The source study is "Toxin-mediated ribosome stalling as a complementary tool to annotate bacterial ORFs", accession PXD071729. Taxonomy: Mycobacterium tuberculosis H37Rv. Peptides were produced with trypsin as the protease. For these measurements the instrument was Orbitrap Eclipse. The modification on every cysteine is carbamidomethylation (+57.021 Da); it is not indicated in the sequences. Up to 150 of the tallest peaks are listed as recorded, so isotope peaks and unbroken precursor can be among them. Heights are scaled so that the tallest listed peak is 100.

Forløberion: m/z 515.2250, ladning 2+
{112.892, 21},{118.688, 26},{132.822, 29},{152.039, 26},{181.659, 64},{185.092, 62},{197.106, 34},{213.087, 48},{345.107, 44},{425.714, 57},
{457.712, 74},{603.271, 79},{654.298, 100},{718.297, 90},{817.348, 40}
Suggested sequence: DPVDSHM(+15.99)GR [99%]
Modified residues: oxidation on M7; Molecular formula: C40H64N14O16S; Calculated mass: 1028.4345 Da; Precursor mass error: +0.9 ppm; Intensity explained: 64%; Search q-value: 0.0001; Taxon: Mycobacterium tuberculosis
Peak annotations: 654.30 -> y6-CH4SO; 718.30 -> y6; 603.27 -> y5; 457.71 -> y8^2+; 185.09 -> a2; 425.71 -> y8-CH4SO^2+; 213.09 -> b2